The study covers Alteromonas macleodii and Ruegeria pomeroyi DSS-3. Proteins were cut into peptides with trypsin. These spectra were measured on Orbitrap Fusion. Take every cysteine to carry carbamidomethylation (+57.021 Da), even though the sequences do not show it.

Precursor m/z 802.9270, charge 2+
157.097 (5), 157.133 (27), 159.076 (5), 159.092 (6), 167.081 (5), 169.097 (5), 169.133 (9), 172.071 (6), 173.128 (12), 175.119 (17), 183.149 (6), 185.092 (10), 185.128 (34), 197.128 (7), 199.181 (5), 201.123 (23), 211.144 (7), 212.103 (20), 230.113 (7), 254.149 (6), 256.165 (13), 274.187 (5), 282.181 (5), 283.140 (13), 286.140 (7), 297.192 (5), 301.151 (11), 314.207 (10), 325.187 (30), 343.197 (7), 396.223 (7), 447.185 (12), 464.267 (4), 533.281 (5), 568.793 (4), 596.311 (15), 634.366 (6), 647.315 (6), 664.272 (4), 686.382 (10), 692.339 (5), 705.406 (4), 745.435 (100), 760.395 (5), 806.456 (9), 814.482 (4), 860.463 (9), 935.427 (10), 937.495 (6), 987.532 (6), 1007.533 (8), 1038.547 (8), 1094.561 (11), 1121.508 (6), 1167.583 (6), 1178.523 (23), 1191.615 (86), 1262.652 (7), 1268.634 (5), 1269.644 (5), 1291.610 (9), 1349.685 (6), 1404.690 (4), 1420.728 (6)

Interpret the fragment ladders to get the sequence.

Precursor m/z 802.9270, charge 2+, neutral mass 1603.839 Da.

Take water plus a proton (19.018) as the start and read the y series from the C-terminus:
y1 175.119: +156.101 = R
y2 274.187: +99.068 = V
y? 745.435: +471.248 = a stretch of undetermined residues
y? 860.463: +115.028 = D
y? 1007.533: +147.070 = F
y? 1094.561: +87.028 = S
y? 1191.615: +97.054 = P
y? 1262.652: +71.037 = A
y? 1349.685: +87.033 = S
y? 1420.728: +71.043 = A
Delta mass, final y ion to intact peptide (MH+): 184.12 = a mass that would fit A + L/I

b series, reading in from the N-terminus, initial value a proton (1.007):
b2 185.128: +184.121 = a mass that would fit A + L/I
b3 256.165: +71.037 = A
b4 343.197: +87.032 = S

What the steps support is [gap 184.121]ASAPSFD[gap 471.248]VR; they leave the rest open.

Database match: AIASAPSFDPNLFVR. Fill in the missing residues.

AI accounts for the 184.121 gap (calc. 184.121).
PNLF accounts for the 471.248 gap (calc. 471.248).
Calculated mass 1603.836 Da; observed 1603.839 Da.

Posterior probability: 0.99
Annotation: y1 at 175.119; y2 at 274.187; y6 at 745.435; y7 at 860.463; y8 at 1007.533; y9 at 1094.561; y10 at 1191.615; y10²⁺ at 596.311; y11 at 1262.652; y12 at 1349.685; y13 at 1420.728; b2 at 185.128; b3 at 256.165; b4 at 343.197; b4-H2O at 325.187; b5-H2O at 396.223; a2 at 157.133; internal PS-CO at 157.097; internal AS at 159.076; internal PS-H2O at 167.081; internal AP at 169.097; internal PS at 185.092; internal PN at 212.103; internal ASA at 230.113; internal PSFD at 447.185